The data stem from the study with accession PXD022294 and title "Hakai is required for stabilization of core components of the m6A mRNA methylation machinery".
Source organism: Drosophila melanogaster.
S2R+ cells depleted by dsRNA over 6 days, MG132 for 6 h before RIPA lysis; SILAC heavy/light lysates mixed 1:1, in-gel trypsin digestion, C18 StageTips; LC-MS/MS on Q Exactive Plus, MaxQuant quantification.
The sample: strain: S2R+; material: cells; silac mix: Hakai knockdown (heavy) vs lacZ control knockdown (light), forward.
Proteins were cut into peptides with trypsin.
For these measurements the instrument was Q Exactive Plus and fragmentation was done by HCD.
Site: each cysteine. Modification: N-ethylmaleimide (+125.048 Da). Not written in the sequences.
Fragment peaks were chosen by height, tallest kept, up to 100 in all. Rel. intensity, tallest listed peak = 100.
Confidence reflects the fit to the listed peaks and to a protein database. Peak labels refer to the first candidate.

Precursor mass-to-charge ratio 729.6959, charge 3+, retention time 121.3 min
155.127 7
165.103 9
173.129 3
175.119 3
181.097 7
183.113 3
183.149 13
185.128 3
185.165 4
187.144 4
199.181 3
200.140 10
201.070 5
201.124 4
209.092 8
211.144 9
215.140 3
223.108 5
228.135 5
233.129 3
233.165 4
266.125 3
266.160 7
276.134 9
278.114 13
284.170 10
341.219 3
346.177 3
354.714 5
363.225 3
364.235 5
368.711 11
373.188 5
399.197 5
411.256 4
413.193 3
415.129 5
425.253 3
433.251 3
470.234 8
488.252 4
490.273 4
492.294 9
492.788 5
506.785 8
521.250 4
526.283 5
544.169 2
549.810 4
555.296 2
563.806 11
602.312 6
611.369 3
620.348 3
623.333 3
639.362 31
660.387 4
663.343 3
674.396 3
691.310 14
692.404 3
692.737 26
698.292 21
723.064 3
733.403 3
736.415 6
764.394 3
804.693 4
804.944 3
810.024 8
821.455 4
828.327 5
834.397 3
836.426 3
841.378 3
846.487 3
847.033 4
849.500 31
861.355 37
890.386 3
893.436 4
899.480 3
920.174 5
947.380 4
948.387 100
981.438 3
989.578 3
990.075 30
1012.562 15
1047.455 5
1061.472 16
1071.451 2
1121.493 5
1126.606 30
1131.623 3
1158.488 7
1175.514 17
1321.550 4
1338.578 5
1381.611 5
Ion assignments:
948.387  y7
861.355  y6
849.500  b7
639.362  b5
1126.606  b9
698.292  y5
1175.514  y9
1061.472  y8
1012.562  b8
278.114  int YN
183.149  int PL-CO
368.711  b6 2+
563.806  b9 2+
200.140  int NI-CO
284.170  y2
211.144  int PL
276.134  int QF
492.294  b4
506.785  b8 2+
470.234  y4
1158.488  y9-NH3
266.160  y2-H2O
155.127  y1
736.415  b6
399.197  y3
415.129  int CAD
364.235  b3
1338.578  y10
228.135  int NI
373.188  int QFP
201.124  int IS
488.252  int PLYN
1321.550  y10-NH3
611.369  a5
199.181  a2
425.253  b7 2+
183.113  int IS-H2O
266.125  int HQ
413.193  int HQF
173.129  int IS-CO
620.348  b10 2+
555.296  b9-NH3 2+
544.169  int CADE
Rank 1: ILHQFPLYNISYCADEK[Label:13C(6)15N(2)]
Confidence: 0.99
Elemental formula: C95[13C]6H147N21[15N]2O29S
Monoisotopic mass: 2186.0598 Da
Precursor mass error: +2.8 ppm
Share of listed intensity explained: 64%
Backbone bonds with an ion: 14 of 16
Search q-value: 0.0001
Source protein: PTB domain-containing adapter protein ced-6 (ced-6, Q7JUY7)
Position in protein: 154-170
Neutral mass: 2186.066 Da
Residues whose order the peaks leave open: I1-H3